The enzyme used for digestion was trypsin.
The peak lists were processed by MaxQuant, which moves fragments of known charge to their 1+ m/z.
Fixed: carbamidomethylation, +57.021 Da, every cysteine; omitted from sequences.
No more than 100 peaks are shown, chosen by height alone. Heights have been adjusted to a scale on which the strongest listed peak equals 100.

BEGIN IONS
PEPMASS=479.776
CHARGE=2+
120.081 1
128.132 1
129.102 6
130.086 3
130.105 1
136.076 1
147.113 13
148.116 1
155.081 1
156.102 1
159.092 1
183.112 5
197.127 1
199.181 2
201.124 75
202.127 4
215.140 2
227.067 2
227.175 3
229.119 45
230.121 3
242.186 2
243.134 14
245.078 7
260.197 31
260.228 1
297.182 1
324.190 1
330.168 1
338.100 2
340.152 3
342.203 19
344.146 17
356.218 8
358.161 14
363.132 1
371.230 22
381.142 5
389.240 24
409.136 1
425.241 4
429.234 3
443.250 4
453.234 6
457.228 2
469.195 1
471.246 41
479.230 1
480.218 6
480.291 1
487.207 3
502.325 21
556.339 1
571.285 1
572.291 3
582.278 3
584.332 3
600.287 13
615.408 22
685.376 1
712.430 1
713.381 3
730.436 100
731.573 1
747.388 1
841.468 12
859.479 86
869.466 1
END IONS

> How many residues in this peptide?
Residue count: 8.

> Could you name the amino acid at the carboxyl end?
Lysine [K].

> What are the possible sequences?
VEDLIEIK, confident

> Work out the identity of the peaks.
y1 at 147.113, y2 at 260.197, y3 at 389.240, y4 at 502.325, y5 at 615.408, y6 at 730.436, y7 at 859.479, b2 at 229.119, b3 at 344.146, b4 at 457.228, y1-18 at 129.102, y1-17 at 130.086, y2-18 at 242.186, y3-18 at 371.230, y6-18 at 712.430, y7-18 at 841.468, a2 at 201.124, a4 at 429.234, internal LI-28 at 199.181, internal IE-28 at 215.140, internal ED-18 at 227.067, internal LI at 227.175, internal IE at 243.134, internal ED at 245.078, internal EDL-18 at 340.152, internal DLI at 342.203, internal LIE at 356.218, internal EDL at 358.161, internal EDLI at 471.246, y1-18 iso1 at 130.105, y1 iso1 at 148.116, a2 iso1 at 202.127, b2 iso1 at 230.121

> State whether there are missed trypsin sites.
No.

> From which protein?
Pre-mRNA-processing factor 19 (LOC118267033, A0A2H1VX99, Spodoptera frugiperda), residues 49 to 56 (other genes whose proteins hold it: 1).

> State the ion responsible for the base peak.
At m/z 730.436: y6, corresponding to the last 6 residues (DLIEIK), charge 1+.

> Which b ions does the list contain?
b2, b3 and b4.